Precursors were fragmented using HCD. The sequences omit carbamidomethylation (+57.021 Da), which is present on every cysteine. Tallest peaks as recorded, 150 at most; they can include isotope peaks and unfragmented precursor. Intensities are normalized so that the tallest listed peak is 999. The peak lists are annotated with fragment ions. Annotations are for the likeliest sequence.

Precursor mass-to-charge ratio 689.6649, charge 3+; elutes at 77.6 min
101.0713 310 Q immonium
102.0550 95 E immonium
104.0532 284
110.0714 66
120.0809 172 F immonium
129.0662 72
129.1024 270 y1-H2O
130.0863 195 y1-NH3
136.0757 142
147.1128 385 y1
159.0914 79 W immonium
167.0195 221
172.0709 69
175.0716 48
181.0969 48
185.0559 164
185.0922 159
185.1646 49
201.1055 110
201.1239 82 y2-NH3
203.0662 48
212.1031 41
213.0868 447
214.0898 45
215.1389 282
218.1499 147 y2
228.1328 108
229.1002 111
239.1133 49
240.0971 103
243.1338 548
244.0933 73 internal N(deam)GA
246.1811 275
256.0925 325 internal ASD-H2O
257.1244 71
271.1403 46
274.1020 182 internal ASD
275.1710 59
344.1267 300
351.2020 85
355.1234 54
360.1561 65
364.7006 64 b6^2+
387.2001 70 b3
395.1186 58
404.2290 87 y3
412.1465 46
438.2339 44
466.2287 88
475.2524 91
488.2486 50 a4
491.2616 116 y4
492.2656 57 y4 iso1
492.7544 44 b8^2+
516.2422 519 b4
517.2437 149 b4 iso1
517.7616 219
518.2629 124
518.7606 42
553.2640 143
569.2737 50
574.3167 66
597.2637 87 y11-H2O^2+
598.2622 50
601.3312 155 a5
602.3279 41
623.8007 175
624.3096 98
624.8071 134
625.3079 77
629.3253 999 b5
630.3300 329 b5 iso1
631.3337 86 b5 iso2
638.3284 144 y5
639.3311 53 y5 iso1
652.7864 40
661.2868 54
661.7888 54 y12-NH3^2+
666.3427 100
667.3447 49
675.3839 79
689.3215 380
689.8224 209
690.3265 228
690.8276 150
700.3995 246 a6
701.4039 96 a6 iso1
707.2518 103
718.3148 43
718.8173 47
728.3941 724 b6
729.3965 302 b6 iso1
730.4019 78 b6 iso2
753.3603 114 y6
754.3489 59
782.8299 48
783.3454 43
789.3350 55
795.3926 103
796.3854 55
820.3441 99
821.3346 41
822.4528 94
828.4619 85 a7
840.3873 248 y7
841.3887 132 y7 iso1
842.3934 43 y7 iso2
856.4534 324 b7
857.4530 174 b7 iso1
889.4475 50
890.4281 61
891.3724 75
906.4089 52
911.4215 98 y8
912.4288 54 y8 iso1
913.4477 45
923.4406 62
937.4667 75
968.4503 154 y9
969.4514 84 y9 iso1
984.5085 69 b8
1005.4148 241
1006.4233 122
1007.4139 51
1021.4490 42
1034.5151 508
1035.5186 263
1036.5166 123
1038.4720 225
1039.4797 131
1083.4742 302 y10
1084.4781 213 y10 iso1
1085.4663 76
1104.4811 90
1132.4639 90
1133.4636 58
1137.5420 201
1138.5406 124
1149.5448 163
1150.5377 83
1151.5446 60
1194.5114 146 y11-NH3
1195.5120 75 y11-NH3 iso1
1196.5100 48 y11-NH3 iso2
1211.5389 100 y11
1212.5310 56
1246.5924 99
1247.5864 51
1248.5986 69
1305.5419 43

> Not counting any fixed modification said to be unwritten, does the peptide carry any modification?
Yes, specifically deamidation on N9.

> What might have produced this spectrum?
  RTEEIVQQN(deam)GASDFSWAK (confidence 0.99)

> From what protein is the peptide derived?
Probable D-lactate dehydrogenase, mitochondrial (LDHD, Q86WU2), residues 341 to 358.

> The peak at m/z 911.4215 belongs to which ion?
m/z 911.4215 is y8: the last 8 residues (ASDFSWAK), charge 1+.

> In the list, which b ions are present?
b3, b4, b5, b6, b7 and b8.